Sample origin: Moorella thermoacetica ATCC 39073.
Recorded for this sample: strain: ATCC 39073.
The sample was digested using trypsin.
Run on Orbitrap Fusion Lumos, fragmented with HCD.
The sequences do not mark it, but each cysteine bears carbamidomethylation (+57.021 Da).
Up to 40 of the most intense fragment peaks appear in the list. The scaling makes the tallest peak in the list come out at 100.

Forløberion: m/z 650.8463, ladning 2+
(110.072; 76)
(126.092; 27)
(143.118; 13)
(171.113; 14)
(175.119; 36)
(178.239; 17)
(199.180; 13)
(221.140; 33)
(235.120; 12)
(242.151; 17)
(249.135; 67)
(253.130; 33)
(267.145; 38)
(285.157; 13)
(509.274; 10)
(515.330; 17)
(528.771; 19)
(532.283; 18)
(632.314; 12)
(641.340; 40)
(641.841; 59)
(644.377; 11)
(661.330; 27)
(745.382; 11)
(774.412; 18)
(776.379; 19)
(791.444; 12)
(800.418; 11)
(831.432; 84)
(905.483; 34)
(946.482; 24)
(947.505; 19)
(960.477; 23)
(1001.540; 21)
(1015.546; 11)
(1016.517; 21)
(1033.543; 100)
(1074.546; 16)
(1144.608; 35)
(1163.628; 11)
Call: IGAVNTIVNEDR, probability 90%
Error: -0.2 ppm
Intensity explained: 16%
Bonds covered: 5 of 11
Precursor neutral mass: 1299.678 Da
Residues whose order the peaks leave open: I1-G2, N5-T6, I7-D11
Identified fragments:
(110.072; 76) <unassigned>
(126.092; 27) <unassigned>
(143.118; 13) <a2+>
(171.113; 14) <b2+>
(175.119; 36) <y1+>
(178.239; 17) <unassigned>
(199.180; 13) <unassigned>
(221.140; 33) <unassigned>
(235.120; 12) <unassigned>
(242.151; 17) <b3+>
(249.135; 67) <unassigned>
(253.130; 33) <unassigned>
(267.145; 38) <unassigned>
(285.157; 13) <unassigned>
(509.274; 10) <unassigned>
(515.330; 17) <unassigned>
(528.771; 19) <unassigned>
(532.283; 18) <unassigned>
(632.314; 12) <unassigned>
(641.340; 40) <unassigned>
(641.841; 59) <p-H2O++>
(644.377; 11) <unassigned>
(661.330; 27) <unassigned>
(745.382; 11) <y6+>
(774.412; 18) <unassigned>
(776.379; 19) <unassigned>
(791.444; 12) <unassigned>
(800.418; 11) <unassigned>
(831.432; 84) <unassigned>
(905.483; 34) <unassigned>
(946.482; 24) <unassigned>
(947.505; 19) <unassigned>
(960.477; 23) <y8+>
(1001.540; 21) <unassigned>
(1015.546; 11) <unassigned>
(1016.517; 21) <unassigned>
(1033.543; 100) <unassigned>
(1074.546; 16) <unassigned>
(1144.608; 35) <unassigned>
(1163.628; 11) <unassigned>